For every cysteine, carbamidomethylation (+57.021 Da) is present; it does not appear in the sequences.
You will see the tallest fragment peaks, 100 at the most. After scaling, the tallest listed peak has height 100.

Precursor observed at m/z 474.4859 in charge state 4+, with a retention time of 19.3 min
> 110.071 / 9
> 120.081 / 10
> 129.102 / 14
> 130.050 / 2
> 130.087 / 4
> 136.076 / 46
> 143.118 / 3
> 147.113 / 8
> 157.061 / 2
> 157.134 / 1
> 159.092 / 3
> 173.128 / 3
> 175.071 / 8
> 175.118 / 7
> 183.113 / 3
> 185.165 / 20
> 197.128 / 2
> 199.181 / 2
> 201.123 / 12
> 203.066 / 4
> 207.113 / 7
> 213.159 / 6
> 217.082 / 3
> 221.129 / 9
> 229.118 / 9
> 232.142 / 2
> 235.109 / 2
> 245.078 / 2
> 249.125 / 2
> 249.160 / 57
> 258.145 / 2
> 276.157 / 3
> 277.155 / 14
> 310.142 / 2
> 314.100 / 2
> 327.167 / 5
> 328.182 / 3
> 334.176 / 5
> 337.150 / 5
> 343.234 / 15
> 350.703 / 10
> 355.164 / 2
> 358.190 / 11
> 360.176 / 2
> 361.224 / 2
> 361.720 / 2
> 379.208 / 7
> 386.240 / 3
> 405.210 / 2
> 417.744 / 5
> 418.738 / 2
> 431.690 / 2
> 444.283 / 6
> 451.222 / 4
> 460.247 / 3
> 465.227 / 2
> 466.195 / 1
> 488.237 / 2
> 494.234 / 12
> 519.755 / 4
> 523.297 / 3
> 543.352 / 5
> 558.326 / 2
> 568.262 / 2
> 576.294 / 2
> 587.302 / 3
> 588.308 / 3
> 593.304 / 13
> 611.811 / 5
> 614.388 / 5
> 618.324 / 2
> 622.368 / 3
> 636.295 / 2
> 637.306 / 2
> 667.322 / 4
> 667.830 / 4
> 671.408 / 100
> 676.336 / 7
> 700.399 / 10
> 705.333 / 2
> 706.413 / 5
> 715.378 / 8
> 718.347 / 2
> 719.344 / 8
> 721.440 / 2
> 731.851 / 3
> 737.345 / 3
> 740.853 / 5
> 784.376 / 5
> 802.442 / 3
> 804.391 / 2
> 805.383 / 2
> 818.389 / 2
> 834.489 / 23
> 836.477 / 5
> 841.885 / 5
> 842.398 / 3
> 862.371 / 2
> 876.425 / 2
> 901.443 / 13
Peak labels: {"imm(Y)": 136.076, "a2": 185.165, "y1-H2O": 129.102, "y7": 901.443, "y12^3": 494.234, "imm(H)": 110.071, "y1": 147.113, "y11^2": 676.336, "b2": 213.159, "y13^2": 784.376, "y12^2": 740.853, "y14^2": 841.885, "y10^2": 611.811, "y8^2": 519.755, "y7^2": 451.222, "y11-NH3^2": 667.830, "y11-H2O^2": 667.322, "y1-NH3": 130.087, "y2": 276.157, "y12-H2O^2": 731.851, "b3": 328.182, "y9^2": 576.294, "y4": 568.262, "y6": 804.391, "y2-H2O": 258.145, "y5": 705.333}
Likeliest peptide: VLDSEEALHPVHYEEK, 0.99
Modifications: none | Molecular formula: C84H127N21O29 | Precursor mass error: +1.9 ppm | Bond coverage: 13 of 15
Probable co-eluting peptide: LYGAVTPVK, charge 2, m/z 474.28; its peaks: b2 277.155, b3 334.176, y3 343.234, b4 405.210, y4 444.283, y5 543.352, y6 614.388, y7 671.408

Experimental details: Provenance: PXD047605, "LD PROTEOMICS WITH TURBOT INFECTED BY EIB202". Sample from Scophthalmus maximus. Protease for the digest: trypsin. Peptides were fragmented with HCD and the spectra were recorded on Q Exactive HF.